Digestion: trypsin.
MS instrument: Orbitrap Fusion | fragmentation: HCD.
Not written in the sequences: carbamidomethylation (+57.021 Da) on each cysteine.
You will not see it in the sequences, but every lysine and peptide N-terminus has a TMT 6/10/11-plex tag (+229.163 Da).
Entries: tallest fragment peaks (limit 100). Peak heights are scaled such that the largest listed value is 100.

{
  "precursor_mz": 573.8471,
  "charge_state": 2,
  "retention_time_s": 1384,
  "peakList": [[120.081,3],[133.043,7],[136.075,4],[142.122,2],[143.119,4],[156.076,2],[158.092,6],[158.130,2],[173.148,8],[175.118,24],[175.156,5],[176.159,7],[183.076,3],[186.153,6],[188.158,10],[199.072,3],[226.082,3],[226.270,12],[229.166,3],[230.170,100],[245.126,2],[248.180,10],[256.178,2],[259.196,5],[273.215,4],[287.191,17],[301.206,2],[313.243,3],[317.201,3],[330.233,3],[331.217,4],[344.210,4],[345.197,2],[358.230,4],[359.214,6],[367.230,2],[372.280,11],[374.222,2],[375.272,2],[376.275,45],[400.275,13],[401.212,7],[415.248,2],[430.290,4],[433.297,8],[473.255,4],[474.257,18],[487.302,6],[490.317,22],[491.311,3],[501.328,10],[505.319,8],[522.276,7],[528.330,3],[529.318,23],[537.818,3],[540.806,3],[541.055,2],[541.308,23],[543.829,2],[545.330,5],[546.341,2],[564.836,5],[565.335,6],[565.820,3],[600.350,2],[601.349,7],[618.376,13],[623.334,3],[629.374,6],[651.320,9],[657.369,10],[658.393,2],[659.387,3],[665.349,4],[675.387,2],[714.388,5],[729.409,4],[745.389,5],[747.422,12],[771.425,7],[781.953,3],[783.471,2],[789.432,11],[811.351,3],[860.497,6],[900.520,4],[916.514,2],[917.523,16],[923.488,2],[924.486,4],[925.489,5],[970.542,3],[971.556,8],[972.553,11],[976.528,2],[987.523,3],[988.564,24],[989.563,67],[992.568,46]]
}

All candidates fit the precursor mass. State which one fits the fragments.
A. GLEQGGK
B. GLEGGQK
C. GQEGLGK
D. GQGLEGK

(A)
Series b and y, matched ions: 11 for A, 8 for B, 7 for C and 7 for D.

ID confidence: very high
Matched peaks:
intact tag	230.170
y1	376.275
b3	529.318
y3	490.317
b1	287.191
b2	400.275
y4	618.376
y5	747.422
a2	372.280
b4	657.369
y2	433.297
y4-NH3	601.349
b6	771.425
y6	860.497
precursor-NH3++	565.335
precursor-H2O++	564.836
a1	259.196
y5-H2O	729.409